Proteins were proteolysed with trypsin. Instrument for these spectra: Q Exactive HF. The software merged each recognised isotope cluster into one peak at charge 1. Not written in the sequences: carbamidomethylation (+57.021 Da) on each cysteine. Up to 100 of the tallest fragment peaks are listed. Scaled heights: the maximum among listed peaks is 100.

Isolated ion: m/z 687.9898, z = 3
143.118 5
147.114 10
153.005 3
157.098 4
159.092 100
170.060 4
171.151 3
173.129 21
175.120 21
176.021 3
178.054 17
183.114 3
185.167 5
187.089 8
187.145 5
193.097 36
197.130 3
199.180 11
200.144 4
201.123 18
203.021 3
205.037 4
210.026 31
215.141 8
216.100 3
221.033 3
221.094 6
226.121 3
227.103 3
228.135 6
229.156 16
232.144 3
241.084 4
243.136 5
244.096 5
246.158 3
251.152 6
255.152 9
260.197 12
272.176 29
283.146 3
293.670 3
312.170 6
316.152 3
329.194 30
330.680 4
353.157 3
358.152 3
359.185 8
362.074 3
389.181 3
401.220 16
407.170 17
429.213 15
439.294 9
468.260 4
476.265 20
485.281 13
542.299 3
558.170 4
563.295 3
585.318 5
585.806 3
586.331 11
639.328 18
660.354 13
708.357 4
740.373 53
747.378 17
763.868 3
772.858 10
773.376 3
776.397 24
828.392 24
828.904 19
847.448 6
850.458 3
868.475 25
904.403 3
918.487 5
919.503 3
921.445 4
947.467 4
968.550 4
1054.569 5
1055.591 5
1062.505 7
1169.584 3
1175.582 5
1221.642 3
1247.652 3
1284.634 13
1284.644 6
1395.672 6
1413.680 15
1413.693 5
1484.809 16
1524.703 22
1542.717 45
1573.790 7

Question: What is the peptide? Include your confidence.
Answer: GYWIEEDDSVKTYFPGR
Estimated probability: 99%

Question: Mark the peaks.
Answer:
| m/z | ion |
|---|---|
| 175.120 | y1 |
| 232.144 | y2 |
| 329.194 | y3 |
| 476.265 | y4 |
| 639.328 | y5 |
| 740.373 | y6 |
| 868.475 | y7 |
| 1054.569 | y9 |
| 1169.584 | y10 |
| 1284.634 | y11 |
| 1413.680 | y12 |
| 1542.717 | y13 |
| 828.392 | y14(2+) |
| 921.445 | y15(2+) |
| 221.094 | b2 |
| 407.170 | b3 |
| 312.170 | y3-17 |
| 850.458 | y7-18 |
| 1395.672 | y12-18 |
| 1524.703 | y13-18 |
| 193.097 | a2 |
| 215.141 | IE-28 internal |
| 243.136 | IE internal |
| 429.213 | WIE internal |
| 159.092 | imm. W |

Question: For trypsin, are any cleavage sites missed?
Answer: No cut occurred after K11, so the count is 1.

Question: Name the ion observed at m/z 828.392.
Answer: What appears at m/z 828.392 is y14(2+), namely the last 14 residues (IEEDDSVKTYFPGR), charge 2+.

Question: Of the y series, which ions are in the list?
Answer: y1, y2, y3, y4, y5, y6, y7, y9, y10, y11, y12, y13, y14 and y15.

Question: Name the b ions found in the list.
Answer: b2 and b3.